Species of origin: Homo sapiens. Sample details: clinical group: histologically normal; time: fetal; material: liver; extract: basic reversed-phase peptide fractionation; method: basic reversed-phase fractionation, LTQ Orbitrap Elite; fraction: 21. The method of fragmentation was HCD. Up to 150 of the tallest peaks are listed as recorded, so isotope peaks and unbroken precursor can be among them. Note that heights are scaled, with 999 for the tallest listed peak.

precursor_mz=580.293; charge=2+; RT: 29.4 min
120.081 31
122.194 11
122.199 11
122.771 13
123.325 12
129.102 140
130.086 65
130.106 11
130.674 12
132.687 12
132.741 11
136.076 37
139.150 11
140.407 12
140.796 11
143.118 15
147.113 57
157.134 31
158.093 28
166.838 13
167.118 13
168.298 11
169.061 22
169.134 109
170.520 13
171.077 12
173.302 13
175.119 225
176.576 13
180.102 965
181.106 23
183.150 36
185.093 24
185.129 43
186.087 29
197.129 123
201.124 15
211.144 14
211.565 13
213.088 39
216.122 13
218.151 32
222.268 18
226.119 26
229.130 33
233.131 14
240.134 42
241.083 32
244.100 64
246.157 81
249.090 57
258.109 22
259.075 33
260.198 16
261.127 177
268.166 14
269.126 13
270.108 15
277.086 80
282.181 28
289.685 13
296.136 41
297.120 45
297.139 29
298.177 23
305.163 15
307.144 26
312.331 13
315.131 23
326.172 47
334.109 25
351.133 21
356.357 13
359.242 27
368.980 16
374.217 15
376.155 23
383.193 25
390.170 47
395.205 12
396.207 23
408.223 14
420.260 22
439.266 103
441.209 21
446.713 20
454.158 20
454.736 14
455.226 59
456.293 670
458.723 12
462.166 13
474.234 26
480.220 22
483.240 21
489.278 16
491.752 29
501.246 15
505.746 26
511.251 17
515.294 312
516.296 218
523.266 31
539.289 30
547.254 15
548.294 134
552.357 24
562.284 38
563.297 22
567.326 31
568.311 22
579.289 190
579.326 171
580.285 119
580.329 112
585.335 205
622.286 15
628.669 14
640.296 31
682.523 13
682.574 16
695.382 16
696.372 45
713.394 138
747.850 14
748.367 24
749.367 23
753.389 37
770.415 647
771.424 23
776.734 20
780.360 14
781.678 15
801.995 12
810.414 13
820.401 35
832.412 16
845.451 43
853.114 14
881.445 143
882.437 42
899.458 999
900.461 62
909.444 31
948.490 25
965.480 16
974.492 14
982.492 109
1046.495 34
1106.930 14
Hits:
* LM(+15.99)EGQEPIAR [99%]
Molecular formula: C48H82N14O17S | Calculated mass: 1158.5703 Da | Species: Homo sapiens | Measured neutral mass: 1158.571 Da | Residues whose order the peaks leave open: none
Fragment ions:
| m/z | ion |
|---|---|
| 157.134 | IA-CO internal |
| 158.093 | y1-NH3 |
| 175.119 | y1 |
| 183.150 | PI-CO internal |
| 185.129 | IA internal |
| 186.087 | GQ internal |
| 197.129 | b2-CH4SO |
| 211.144 | PI internal |
| 229.130 | y2-NH3 |
| 233.131 | a2 |
| 246.157 | y2 |
| 249.090 | M(+15.99)E-CO internal |
| 258.109 | QE internal |
| 259.075 | M(+15.99)E-H2O internal |
| 261.127 | b2 |
| 277.086 | M(+15.99)E internal |
| 282.181 | PIA internal |
| 297.120 | EGQ-H2O internal |
| 315.131 | EGQ internal |
| 326.172 | b3-CH4SO |
| 334.109 | M(+15.99)EG internal |
| 359.242 | y3 |
| 383.193 | b4-CH4SO |
| 390.170 | b3 |
| 439.266 | y4-NH3 |
| 456.293 | y4 |
| 462.166 | M(+15.99)EGQ internal |
| 511.251 | b5-CH4SO |
| 548.294 | precursor-CH4SO++ |
| 567.326 | y5-H2O |
| 568.311 | y5-NH3 |
| 585.335 | y5 |
| 640.296 | b6-CH4SO |
| 695.382 | y6-H2O |
| 696.372 | y6-NH3 |
| 713.394 | y6 |
| 753.389 | y7-NH3 |
| 770.415 | y7 |
| 771.424 | y7 M+1 |
| 881.445 | y8-H2O |
| 882.437 | y8-NH3 |
| 899.458 | y8 |
| 900.461 | y8 M+1 |
| 982.492 | y9-CH4SO |
| 1046.495 | y9 |